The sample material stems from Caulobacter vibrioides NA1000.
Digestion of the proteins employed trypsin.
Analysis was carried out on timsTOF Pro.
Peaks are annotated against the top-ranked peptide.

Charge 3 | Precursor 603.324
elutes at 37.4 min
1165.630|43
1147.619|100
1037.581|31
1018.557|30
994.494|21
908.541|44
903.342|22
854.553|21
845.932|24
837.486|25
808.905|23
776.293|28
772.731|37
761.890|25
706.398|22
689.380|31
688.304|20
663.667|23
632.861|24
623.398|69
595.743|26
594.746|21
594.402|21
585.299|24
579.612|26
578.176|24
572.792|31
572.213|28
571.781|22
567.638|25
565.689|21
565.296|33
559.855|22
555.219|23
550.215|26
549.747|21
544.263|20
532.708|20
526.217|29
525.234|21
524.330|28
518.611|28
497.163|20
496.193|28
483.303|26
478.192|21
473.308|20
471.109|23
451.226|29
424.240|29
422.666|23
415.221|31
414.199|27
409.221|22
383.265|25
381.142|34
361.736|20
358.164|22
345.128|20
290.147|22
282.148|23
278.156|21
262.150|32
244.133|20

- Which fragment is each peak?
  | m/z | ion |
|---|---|
| 524.330 | y4 |
| 623.398 | y5 +V |
| 361.736 | y6 2+ +V |
| 837.486 | y7 +D |
| 908.541 | y8 +A |
| 1037.581 | y9 +E |
| 1165.630 | y10 +Q |
| 632.861 | y11 2+ +V |
| 761.890 | y13 2+ +EE |
| 415.221 | b4 |
| 544.263 | b5 +E |
| 1147.619 | y10-H2O |
| 808.905 | b15-NH3 2+ |
| 358.164 | int EEV |

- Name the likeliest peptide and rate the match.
  ATLEEVQEADVVLHVR, 99%

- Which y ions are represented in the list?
  y4, y5, y6, y7, y8, y9, y10, y11 and y13.